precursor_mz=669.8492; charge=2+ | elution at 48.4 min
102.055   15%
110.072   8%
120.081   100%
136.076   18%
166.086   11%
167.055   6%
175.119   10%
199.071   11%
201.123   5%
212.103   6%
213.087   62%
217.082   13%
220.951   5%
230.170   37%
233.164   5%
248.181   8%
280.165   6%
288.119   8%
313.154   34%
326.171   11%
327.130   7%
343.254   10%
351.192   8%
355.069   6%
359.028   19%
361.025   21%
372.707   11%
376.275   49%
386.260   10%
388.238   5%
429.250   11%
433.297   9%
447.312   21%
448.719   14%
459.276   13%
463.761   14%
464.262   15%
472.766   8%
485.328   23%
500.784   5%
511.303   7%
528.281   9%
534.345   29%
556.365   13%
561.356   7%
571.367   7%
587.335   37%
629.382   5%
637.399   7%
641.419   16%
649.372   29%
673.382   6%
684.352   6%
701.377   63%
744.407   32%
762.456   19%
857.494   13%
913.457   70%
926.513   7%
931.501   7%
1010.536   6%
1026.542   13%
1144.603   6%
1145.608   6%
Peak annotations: immonium F 120.081; y1 166.086; tag ion 230.170; y2 313.154; internal PDI 326.171; internal NPD 327.130; b2 388.238; b3 459.276; b4 587.335; a5 673.382; b5-17 684.352; b5 701.377; b7 913.457; b8 1026.542
Suggested sequence: [+229.1629]-GTAQNPDIFF
P(correct): 99%
Chemical formula: C59[13C]4H92N13[15N]O18 | Precursor error: +1.5 ppm | Explained intensity: 38% | Source protein: Pyruvate:ferredoxin oxidoreductase (nifJ, A0ABX6NC80) | Neutral mass: 1337.684 Da | Termini: one end was not made by the enzyme

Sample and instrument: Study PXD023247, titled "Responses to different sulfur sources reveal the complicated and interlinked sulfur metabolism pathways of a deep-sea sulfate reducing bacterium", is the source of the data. Source species: Oceanidesulfovibrio marinus. Experimental condition: run type: fraction series; strain: CS1; material: cells. Proteolysis: trypsin. Recorded with HCD fragmentation (instrument: Q Exactive Plus).